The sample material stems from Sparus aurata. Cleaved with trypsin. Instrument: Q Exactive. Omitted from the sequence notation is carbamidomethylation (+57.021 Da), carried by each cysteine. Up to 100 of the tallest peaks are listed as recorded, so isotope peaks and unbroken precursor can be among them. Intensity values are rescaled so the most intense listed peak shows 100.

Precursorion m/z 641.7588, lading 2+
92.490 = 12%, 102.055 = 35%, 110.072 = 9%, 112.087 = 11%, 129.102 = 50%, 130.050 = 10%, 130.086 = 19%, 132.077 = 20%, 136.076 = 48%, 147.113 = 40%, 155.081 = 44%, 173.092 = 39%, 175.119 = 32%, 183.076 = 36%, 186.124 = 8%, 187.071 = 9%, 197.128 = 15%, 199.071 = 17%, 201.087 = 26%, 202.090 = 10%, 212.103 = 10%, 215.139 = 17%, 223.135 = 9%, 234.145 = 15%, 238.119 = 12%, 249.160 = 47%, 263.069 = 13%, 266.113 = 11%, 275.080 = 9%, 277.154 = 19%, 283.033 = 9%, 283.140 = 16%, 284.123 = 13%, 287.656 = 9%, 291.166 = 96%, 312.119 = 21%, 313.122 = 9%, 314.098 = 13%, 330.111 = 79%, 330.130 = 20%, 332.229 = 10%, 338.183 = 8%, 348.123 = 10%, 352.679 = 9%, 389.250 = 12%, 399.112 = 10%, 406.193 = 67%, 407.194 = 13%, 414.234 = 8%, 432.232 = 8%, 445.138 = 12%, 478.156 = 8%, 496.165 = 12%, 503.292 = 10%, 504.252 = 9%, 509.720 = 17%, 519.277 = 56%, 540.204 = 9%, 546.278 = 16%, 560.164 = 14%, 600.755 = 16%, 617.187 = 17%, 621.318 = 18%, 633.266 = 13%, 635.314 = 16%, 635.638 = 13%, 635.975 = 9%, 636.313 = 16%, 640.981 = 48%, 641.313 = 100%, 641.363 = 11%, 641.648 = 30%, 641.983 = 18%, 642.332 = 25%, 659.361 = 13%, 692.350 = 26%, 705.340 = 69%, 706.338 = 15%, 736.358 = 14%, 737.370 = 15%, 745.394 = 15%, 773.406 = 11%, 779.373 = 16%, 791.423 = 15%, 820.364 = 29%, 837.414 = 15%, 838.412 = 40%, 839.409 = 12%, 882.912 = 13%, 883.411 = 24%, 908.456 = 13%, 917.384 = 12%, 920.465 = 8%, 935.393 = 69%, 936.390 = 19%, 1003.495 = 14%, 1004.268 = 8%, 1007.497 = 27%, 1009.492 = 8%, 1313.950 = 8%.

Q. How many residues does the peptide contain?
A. Number of residues: 12.

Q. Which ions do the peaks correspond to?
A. y1 +K = 147.113, y2 +S = 234.145, y3 +G = 291.166, y4 +D = 406.193, y5 +I = 519.277, y7 +GE = 705.340, y8 +D = 820.364, y9 +D = 935.393, b2 +EA = 201.087, b3 +M(ox) = 348.123, y1-H2O = 129.102, y1-NH3 = 130.086, y9-H2O = 917.384, b2-H2O = 183.076, b3-CH4SO = 284.123, b3-H2O = 330.111, b4-H2O = 445.138, b5-H2O = 560.164, b6-H2O = 617.187, a1 = 102.055, a2 = 173.092, y4+i = 407.194, y7+i = 706.338, y9+i = 936.390

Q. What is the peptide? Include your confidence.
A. EAM(ox)DDGEIDGSK 99%
Likely co-fragmented peptide: YLSEVASGDSKK [z=2] - b2 = 277.154, y6 = 621.318, y8 = 791.423, y9 = 920.465, y10 = 1007.497